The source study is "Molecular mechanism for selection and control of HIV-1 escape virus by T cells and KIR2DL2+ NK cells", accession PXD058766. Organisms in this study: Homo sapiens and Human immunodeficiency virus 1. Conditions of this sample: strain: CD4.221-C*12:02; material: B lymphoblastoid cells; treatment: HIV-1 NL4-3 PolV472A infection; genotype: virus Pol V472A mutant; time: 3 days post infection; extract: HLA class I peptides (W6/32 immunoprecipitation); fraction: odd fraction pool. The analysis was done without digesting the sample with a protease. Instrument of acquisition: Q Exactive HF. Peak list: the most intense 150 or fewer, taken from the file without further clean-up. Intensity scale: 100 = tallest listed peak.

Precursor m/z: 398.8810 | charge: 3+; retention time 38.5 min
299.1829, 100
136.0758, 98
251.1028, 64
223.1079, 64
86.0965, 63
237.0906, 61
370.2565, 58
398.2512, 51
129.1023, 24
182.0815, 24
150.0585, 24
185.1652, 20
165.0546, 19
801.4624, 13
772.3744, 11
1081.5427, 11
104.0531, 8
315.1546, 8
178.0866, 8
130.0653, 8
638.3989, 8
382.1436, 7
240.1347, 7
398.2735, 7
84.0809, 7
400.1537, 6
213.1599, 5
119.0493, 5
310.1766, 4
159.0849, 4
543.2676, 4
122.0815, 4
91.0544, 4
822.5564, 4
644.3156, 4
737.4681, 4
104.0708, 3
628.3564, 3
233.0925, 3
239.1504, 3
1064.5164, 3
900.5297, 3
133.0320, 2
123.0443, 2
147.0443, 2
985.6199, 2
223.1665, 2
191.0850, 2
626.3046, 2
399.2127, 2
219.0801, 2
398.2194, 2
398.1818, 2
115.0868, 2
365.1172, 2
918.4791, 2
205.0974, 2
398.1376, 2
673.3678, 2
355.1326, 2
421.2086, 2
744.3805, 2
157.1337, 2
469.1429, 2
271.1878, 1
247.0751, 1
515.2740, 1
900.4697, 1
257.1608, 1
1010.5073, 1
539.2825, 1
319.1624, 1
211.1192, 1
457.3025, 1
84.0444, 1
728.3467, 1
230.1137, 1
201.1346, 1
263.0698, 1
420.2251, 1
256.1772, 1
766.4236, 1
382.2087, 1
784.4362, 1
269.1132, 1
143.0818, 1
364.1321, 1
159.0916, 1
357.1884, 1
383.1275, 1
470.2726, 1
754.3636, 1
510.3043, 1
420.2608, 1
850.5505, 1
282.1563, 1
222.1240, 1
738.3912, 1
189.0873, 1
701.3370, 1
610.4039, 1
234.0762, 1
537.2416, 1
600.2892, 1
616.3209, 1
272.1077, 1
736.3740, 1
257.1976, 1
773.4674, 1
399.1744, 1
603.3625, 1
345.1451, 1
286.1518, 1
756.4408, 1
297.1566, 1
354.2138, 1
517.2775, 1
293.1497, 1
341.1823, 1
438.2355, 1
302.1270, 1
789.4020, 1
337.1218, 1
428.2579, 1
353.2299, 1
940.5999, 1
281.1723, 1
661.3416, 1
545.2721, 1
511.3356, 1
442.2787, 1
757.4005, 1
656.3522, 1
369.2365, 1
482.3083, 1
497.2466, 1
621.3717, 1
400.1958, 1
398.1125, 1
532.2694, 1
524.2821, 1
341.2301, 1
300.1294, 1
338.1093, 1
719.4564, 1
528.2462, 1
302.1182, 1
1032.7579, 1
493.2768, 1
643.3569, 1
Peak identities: immonium E-18 84.0444 | immonium K-17 84.0809 | immonium L/I 86.0965 | immonium Y 136.0758 | a2 157.1337 | immonium W 159.0916 | y1 182.0815 | y2-17 293.1497 | y2 310.1766 | b3 341.2301 | internal-ARE 357.1884 | y3-18 420.2251 | y3-17 421.2086 | y3 438.2355 | a4 442.2787 | b4 470.2726 | y7-17^2 497.2466 | y8-18^2 532.2694 | y4 539.2825 | internal-AREW 543.2676 | a5 628.3564 | b5 656.3522 | b6 757.4005 | y7 1010.5073 | y8-17 1064.5164 | y8 1081.5427
Peptide: IAREWTQKY 80%; LAREWTQKY 20%
Neutral mass: 1193.621 Da